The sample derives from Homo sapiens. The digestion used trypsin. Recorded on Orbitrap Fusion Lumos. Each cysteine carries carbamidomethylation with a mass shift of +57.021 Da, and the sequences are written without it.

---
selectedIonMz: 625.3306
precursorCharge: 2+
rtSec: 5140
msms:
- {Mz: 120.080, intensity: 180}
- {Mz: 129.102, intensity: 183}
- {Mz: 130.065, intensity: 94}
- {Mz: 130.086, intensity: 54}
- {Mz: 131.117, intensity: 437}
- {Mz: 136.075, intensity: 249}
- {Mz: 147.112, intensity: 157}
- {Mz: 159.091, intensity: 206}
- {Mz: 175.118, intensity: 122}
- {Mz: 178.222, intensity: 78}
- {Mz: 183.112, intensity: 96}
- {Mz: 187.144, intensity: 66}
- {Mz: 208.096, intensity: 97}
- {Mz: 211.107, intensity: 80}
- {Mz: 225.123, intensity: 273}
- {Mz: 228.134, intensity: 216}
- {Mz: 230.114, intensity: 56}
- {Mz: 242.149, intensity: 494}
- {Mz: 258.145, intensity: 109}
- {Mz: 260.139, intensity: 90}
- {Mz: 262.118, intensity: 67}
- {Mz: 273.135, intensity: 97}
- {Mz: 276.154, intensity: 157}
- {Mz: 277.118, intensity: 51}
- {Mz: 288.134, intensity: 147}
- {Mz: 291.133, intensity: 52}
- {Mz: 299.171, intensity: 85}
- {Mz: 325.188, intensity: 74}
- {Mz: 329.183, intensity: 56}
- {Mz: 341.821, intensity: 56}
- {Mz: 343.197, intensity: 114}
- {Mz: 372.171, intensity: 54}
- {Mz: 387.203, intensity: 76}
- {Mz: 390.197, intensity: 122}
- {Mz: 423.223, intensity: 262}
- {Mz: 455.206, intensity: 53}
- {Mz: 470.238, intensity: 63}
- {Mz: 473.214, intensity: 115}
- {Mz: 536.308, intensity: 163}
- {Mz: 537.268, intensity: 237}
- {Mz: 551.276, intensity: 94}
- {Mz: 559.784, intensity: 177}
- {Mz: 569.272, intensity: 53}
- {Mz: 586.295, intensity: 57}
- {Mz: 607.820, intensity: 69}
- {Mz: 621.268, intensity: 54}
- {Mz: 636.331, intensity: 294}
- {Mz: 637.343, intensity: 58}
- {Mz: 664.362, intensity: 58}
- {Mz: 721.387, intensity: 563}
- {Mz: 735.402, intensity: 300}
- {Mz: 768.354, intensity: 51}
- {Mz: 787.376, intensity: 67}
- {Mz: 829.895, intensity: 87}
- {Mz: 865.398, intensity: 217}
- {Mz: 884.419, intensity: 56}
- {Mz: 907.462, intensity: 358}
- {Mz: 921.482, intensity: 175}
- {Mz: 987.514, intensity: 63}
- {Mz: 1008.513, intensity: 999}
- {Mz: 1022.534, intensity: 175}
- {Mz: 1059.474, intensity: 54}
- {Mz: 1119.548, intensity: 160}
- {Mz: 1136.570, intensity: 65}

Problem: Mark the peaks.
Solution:
* 147.112 = y_1
* 276.154 = y_2
* 423.223 = y_3
* 536.308 = y_4
* 664.362 = y_5
* 721.387 = y_6
* 907.462 = y_7
* 1008.513 = y_8
* 1136.570 = y_9
* 242.149 = b_2
* 343.197 = b_3
* 586.295 = b_5
* 129.102 = y_1-H2O
* 130.086 = y_1-NH3
* 258.145 = y_2-H2O
* 1119.548 = y_9-NH3
* 559.784 = y_9-H2O 2+
* 225.123 = b_2-NH3
* 325.188 = b_3-H2O
* 569.272 = b_5-NH3
* 230.114 = int QT
* 260.139 = int TW-CO
* 277.118 = int FE
* 288.134 = int TW
* 299.171 = int GQI
* 473.214 = int QTWG
* 120.080 = immonium F
* 159.091 = immonium W

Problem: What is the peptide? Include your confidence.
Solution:
#1 LQTWGQIFEK: 0.99

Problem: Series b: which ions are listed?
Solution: b2, b3 and b5.

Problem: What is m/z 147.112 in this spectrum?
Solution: The peak at m/z 147.112 is the ion y_1, which here means the last residue (K), charge 1+.

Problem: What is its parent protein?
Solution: KICSTOR subunit 2 (KICS2, Q96MD2), residues 223 to 232.

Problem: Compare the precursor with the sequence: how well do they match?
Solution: Referenced to the computed m/z of 625.3324, the error is -2.9 ppm.